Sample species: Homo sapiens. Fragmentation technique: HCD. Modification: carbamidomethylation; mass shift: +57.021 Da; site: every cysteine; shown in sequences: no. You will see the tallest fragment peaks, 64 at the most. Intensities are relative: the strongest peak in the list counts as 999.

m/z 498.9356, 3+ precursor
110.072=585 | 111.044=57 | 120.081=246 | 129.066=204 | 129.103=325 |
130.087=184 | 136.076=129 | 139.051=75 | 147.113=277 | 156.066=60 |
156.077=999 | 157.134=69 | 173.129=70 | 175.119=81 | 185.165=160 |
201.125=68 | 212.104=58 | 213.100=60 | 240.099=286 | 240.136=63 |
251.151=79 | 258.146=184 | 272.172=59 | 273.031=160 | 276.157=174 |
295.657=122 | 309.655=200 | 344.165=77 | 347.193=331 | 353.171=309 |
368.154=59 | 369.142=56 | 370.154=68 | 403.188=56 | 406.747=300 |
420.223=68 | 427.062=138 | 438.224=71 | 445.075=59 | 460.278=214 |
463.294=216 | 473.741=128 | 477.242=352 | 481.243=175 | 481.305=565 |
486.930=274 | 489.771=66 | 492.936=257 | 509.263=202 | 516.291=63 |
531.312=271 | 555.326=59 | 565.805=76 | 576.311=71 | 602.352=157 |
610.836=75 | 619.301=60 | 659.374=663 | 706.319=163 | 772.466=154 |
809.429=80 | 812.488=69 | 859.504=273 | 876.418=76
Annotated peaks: 659.374 y7, 110.072 Imm-H, 347.193 y3, 129.103 y1-H2O, 353.171 b6-H2O++, 240.099 b2-NH3, 147.113 y1, 531.312 y5, 492.936 p-H2O+++, 460.278 y4, 129.066 GA internal, 509.263 b10-H2O++, 309.655 b5-H2O++, 258.146 y2-H2O, 130.087 y1-NH3, 481.243 b4-H2O, 276.157 y2, 706.319 b6-NH3, 602.352 y6, 772.466 y8, 473.741 b9-H2O++, 251.151 LH internal, 565.805 b11-H2O++, 876.418 b8-NH3, 610.836 y12-H2O++, 438.224 b8-H2O++, 173.129 SL-CO internal, 201.125 SL internal, 489.771 y10-H2O++, 555.326 y11++, 368.154 b3-H2O, 369.142 b3-NH3
Match: QQELHSLGAALAEK (confidence 99%)
Mods: none | Precursor error: +0.8 ppm | Explained intensity: 54% | Protein: Protein KRBA1 (KRBA1, A5PL33) | Observed mass: 1493.785 Da